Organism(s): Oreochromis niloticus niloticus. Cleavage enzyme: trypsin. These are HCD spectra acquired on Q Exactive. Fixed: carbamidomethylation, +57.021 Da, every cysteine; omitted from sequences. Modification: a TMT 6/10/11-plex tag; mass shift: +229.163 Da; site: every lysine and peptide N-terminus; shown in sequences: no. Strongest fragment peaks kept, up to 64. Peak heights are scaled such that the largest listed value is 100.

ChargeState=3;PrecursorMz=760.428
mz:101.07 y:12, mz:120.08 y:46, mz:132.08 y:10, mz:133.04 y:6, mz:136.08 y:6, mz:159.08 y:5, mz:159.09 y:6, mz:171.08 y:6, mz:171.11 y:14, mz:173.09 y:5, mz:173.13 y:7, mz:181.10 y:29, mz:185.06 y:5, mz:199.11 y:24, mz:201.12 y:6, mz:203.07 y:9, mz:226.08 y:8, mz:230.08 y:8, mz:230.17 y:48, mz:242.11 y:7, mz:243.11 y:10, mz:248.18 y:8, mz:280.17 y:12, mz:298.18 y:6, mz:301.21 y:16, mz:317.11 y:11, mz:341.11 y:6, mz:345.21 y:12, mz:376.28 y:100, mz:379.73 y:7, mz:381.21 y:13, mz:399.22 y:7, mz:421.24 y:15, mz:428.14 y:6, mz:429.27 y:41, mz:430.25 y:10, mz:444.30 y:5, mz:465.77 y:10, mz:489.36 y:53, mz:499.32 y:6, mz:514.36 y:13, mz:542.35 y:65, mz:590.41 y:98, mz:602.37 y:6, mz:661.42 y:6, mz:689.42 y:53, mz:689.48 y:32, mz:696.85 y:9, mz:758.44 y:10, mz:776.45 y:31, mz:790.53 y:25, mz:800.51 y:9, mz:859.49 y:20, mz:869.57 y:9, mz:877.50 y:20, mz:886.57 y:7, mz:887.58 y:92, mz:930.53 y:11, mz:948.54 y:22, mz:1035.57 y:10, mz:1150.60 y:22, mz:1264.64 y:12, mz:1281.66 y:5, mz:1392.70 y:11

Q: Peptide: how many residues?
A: Number of residues: 17.

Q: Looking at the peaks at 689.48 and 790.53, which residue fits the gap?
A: Delta = 101.05; match: threonine (T) (residue mass 101.05).

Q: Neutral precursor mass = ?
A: It is 2278.262 Da, since (m/z − 1.00728) × 3 gives that value.

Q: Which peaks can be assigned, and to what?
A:
376.28 y1
590.41 y3
887.58 y6
542.35 b3
489.36 y2
689.42 b4
230.17 tag ion
120.08 Imm-F
429.27 b2
689.48 y4
776.45 b5
181.10 int(PT-H2O)
790.53 y5
199.11 int(PT)
1150.60 b9
948.54 b7
877.50 b6
859.49 b6-H2O
301.21 b1
171.11 int(PT-CO)
514.36 a3
280.17 int(PTV-H2O)
101.07 Imm-Q
1264.64 b10
1392.70 b11
930.53 b7-H2O
317.11 int(SDN)
758.44 b5-H2O
243.11 int(NQ)
1035.57 b8
203.07 int(SD)
869.57 y6-H2O
230.08 int(DN)
173.13 int(TV-CO)
399.22 int(PTVT)
661.42 a4
499.32 y7-H2O^2+
298.18 int(PTV)
201.12 int(TV)
444.30 y6^2+
173.09 int(TA)
185.06 int(SD-H2O)
159.08 int(AS)

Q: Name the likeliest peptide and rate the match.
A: AQIFSTASDNQPTVTIK
Estimated probability: 0.99
Other contenders: n/a

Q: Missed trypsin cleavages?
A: No site was missed.

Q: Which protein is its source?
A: 78 kDa glucose-regulated protein (HSPA5, A0A669B6L1), residues 477 to 493.

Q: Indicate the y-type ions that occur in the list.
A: y1, y2, y3, y4, y5 and y6.